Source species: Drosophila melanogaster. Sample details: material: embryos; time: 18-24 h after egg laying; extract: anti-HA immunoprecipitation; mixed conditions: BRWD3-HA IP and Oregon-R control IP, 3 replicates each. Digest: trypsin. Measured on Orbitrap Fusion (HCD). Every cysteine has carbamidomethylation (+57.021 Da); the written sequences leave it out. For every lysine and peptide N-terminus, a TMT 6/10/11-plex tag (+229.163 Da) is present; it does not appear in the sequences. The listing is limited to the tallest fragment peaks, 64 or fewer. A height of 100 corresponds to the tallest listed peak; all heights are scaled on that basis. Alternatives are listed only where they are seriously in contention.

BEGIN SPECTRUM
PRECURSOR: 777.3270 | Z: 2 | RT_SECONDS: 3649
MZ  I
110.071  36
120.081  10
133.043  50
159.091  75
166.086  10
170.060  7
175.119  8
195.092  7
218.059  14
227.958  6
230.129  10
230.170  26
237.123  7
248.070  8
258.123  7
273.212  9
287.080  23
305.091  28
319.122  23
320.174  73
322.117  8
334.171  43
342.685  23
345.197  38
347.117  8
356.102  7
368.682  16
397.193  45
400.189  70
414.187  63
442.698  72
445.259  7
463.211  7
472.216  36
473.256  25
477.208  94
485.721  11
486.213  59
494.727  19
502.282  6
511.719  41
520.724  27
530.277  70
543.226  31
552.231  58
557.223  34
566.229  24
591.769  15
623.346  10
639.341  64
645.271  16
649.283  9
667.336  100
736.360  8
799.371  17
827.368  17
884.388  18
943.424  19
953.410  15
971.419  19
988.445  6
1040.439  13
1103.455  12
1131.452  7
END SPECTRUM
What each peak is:
m/z 110.071: H immonium
m/z 120.081: F immonium
m/z 133.043: C(cam) immonium
m/z 159.091: W immonium
m/z 166.086: y1+
m/z 218.059: internal CG
m/z 230.129: internal WA-CO
m/z 230.170: tag ion
m/z 237.123: y2+
m/z 248.070: internal SC
m/z 258.123: internal WA
m/z 287.080: internal CGS-H2O
m/z 305.091: internal CGS
m/z 319.122: internal CW-CO
m/z 345.197: b1+
m/z 347.117: internal CW
m/z 414.187: b5++
m/z 442.698: b6++
m/z 445.259: a2+
m/z 473.256: b2+
m/z 477.208: b7-H2O++
m/z 486.213: b7++
m/z 502.282: a3+
m/z 530.277: b3+
m/z 557.223: b8-H2O++
m/z 566.229: b8++
m/z 639.341: a4+
m/z 667.336: b4+
m/z 799.371: a5+
m/z 827.368: b5+
m/z 884.388: b6+
m/z 943.424: a7+
m/z 953.410: b7-H2O+
m/z 971.419: b7+
m/z 1103.455: a8+
m/z 1131.452: b8+
Leading candidate: DQGHCGSCWAF
Match confidence: confident
Formula: C63[13C]4H93N18[15N]O20S2
Mass error: +0.3 ppm
Matched intensity: 64%
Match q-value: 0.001
Neutral mass: 1552.639 Da